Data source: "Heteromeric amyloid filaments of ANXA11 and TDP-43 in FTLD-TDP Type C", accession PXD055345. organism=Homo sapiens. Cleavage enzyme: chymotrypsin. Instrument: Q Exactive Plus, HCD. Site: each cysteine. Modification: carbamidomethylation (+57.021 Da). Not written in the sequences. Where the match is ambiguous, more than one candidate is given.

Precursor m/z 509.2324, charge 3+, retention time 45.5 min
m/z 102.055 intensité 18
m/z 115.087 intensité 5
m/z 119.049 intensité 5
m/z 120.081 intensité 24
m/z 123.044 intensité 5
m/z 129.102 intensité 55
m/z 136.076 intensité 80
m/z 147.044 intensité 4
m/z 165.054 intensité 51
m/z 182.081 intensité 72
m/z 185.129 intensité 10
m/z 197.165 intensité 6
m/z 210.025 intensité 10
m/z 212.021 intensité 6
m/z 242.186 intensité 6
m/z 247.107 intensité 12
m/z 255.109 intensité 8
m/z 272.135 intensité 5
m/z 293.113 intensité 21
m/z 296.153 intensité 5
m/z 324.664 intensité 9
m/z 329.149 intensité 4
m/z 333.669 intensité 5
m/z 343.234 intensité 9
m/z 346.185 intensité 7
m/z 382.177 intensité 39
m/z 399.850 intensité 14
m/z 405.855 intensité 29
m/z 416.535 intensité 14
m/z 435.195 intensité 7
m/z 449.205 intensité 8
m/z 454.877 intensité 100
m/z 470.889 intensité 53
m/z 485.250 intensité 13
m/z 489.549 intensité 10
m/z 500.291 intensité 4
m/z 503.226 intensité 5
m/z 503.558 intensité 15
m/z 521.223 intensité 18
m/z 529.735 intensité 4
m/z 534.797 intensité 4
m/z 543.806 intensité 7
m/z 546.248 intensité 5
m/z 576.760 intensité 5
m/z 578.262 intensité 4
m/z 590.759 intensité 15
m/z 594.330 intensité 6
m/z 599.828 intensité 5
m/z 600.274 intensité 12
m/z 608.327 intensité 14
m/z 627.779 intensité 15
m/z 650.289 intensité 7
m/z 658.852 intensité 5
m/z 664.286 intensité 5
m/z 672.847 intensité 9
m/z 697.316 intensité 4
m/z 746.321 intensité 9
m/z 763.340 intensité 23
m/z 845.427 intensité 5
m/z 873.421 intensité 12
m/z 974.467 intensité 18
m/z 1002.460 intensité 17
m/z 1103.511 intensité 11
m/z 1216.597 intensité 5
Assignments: 182.08 y1 +Y, 329.15 y2 +F, 485.25 y3 +R, 600.27 y4 +D, 546.25 y8^2, 627.78 y9^2 +Y, 470.89 y10^3 +R, 272.14 b2 +DR, 435.20 b3 +Y, 296.15 b4^2 +R, 324.66 b5^2 +G, 382.18 b6^2 +D, 521.22 b8^2 +YD, 697.32 y10-NH3^2, 255.11 b2-NH3, 746.32 b6-NH3, 590.76 b9-NH3^2, 503.23 prec-H2O^3, 503.56 prec-NH3^3, 763.34 prec^2, 120.08 F immonium, 136.08 Y immonium
Best candidate: DRYRGDYDRFY
Assignment confidence: 99%
Precursor mass error: +0.5 ppm
Backbone bonds with an ion: 10 of 10
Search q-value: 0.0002